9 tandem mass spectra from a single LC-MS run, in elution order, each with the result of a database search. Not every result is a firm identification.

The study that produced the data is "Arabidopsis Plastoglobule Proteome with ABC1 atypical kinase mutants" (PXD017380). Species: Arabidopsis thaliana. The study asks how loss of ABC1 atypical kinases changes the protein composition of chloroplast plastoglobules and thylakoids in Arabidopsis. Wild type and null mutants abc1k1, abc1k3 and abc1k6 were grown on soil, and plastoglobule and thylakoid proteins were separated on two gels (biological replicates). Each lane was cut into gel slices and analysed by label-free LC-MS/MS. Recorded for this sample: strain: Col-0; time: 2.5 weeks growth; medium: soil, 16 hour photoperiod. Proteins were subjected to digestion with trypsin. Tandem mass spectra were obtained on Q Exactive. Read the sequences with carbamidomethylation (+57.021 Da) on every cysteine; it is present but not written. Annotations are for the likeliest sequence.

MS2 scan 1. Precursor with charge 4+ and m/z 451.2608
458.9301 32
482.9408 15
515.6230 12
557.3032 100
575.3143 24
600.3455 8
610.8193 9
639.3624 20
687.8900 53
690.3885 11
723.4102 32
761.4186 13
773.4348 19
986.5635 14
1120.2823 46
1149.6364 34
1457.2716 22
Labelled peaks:
m/z 557.30: y5
m/z 986.56: y9
m/z 1149.64: y10 +Y
m/z 575.31: y10++
m/z 639.36: y11++ +K
m/z 687.89: y12++ +P
m/z 458.93: y12+++
m/z 723.41: y13++ +A
m/z 515.62: y14+++ +V
Assignment: ASVVAPKYTSIKPLGDR
Posterior probability: 0.90
Theoretical neutral mass: 1801.0098 Da
Share of listed intensity explained: 69%
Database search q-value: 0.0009
Protein: 20 kDa chaperonin, chloroplastic (CPN20, O65282)
Species: Arabidopsis thaliana
Order not fixed by the main ion series: A1-V3, T9-K12, P13-R17

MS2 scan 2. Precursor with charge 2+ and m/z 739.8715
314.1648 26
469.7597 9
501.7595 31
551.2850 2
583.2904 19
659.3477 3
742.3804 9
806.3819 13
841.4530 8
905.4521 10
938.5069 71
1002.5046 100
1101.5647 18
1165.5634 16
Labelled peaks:
m/z 659.35: y5
m/z 806.38: y6 +M[Oxidation]
m/z 905.45: y7 +V
m/z 1002.50: y8 +P
m/z 501.76: y8++
m/z 1165.56: y9 +Y
m/z 583.29: y9++
m/z 314.16: b3 +AEI
m/z 742.38: y6-CH4SO
m/z 841.45: y7-CH4SO
m/z 938.51: y8-CH4SO
m/z 469.76: y8-CH4SO++
m/z 1101.56: y9-CH4SO
m/z 551.29: y9-CH4SO++
Assignment: AEIYPVM[Oxidation]QNEIR
Posterior probability: 0.90
Theoretical neutral mass: 1477.7235 Da
Share of listed intensity explained: 100%
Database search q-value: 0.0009
Order not fixed by the main ion series: A1-I3, Q8-R12

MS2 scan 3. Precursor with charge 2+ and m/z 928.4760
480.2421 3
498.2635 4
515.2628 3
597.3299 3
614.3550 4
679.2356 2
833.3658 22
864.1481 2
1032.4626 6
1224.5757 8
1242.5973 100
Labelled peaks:
m/z 833.37: y8
m/z 1032.46: y10 +AQ
m/z 1242.60: y12 +PI
m/z 614.36: b6
m/z 1224.58: y12-H2O
m/z 498.26: b5-NH3
m/z 597.33: b6-NH3
Assignment: STVLNVPIAQPENGSSDK
Posterior probability: 0.60

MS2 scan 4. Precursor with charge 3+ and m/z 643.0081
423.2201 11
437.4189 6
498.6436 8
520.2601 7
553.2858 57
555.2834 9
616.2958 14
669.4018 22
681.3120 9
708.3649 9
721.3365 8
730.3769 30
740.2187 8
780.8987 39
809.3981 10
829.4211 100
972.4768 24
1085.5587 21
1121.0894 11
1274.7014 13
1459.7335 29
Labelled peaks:
m/z 423.22: y3 +FEK
m/z 681.31: y5 +EE
m/z 809.40: y6 +K
m/z 972.48: y7 +Y
m/z 1085.56: y8 +L
m/z 1459.73: y12
m/z 730.38: y12++
m/z 780.90: y13++ +T
m/z 829.42: y14++ +P
m/z 553.29: y14+++
Assignment: LGVPTSSSLLYKEEFEK
Posterior probability: 0.99
Theoretical neutral mass: 1925.9986 Da
Share of listed intensity explained: 74%
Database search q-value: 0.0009
Order not fixed by the main ion series: L1-V3, S6-L9, F15-K17

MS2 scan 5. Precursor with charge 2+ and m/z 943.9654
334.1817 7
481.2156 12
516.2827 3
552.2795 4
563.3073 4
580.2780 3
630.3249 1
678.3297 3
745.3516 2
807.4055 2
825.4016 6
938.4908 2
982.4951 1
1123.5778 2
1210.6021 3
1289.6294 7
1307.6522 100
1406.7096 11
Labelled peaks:
m/z 563.31: y5
m/z 678.33: y6 +D
m/z 825.40: y7 +F
m/z 938.49: y8 +I
m/z 1123.58: y10 +GQ
m/z 1210.60: y11 +S
m/z 1307.65: y12 +P
m/z 1406.71: y13 +V
m/z 334.18: b3 +YVA
m/z 481.22: b4 +M[Oxidation]
m/z 580.28: b5 +V
m/z 807.41: y7-H2O
m/z 1289.63: y12-H2O
m/z 516.28: b5-CH4SO
m/z 630.32: internal PSGQIF
Assignment: YVAM[Oxidation]VPSGQIFDSSLEK
Posterior probability: 0.99
Theoretical neutral mass: 1885.9132 Da
Share of listed intensity explained: 96%
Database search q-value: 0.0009
Order not fixed by the main ion series: Y1-A3, G8-Q9, S13-K17

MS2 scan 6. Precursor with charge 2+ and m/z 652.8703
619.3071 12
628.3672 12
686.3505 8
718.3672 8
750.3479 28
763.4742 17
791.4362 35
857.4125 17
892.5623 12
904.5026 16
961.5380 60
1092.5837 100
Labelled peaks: -
Assignment: unidentified

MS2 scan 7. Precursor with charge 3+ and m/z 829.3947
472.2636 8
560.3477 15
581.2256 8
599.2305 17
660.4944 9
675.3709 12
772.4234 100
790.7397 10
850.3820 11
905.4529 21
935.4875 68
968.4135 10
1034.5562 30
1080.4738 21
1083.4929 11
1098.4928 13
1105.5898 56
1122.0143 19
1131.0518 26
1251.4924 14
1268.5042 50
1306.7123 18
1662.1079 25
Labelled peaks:
m/z 560.35: y5
m/z 675.37: y6 +D
m/z 772.42: y7 +P
m/z 935.49: y8 +Y
m/z 1034.56: y9 +V
m/z 1105.59: y10 +A
m/z 968.41: b9
m/z 1268.50: b12 +NDA
m/z 1251.49: b12-NH3
Assignment: TSSTSDQNFNDAIAVYPDLSNVK
Posterior probability: 0.90
Theoretical neutral mass: 2485.1609 Da
Share of listed intensity explained: 62%
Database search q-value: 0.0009
Protein: Haloacid dehalogenase-like hydrolase domain-containing protein At4g39970 (At4g39970, Q680K2)
Species: Arabidopsis thaliana
Order not fixed by the main ion series: T1-F9, N10-A12, L19-K23

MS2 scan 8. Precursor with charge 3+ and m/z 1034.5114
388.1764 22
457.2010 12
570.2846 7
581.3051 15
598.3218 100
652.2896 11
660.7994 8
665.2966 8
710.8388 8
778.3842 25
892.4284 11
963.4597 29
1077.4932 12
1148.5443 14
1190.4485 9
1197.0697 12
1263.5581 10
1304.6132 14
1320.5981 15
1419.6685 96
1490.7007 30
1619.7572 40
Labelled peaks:
m/z 388.18: y4
m/z 598.32: y6 +PL
m/z 665.30: b7
m/z 778.38: b8 +I
m/z 892.43: b9 +N
m/z 963.46: b10 +A
m/z 1077.49: b11 +N
m/z 1148.54: b12 +A
m/z 1263.56: b13 +D
m/z 1320.60: b14 +G
m/z 660.80: b14++
m/z 1419.67: b15 +V
m/z 1490.70: b16 +A
m/z 1619.76: b17 +E
m/z 652.29: b14-NH3++
m/z 457.20: internal VDNQ
Assignment: HAGDLGNINANADGVAETTIVDNQIPLTGPN
Posterior probability: 0.90
Theoretical neutral mass: 3100.5061 Da
Share of listed intensity explained: 87%
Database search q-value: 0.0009
Protein: Superoxide dismutase [Cu-Zn] 2, chloroplastic (CSD2, O78310)
Species: Arabidopsis thaliana
Order not fixed by the main ion series: H1-N7, T18-I25, P26-L27, T28-N31

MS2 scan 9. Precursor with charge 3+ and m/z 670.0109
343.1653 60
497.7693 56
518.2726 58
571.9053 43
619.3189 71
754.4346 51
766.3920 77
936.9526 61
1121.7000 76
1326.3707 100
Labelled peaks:
m/z 518.27: y5
m/z 619.32: y6 +T
m/z 766.39: y7 +F
Assignment: EDIGEILGDVSIFTASGQR as its M+1 isotope
Posterior probability: 0.60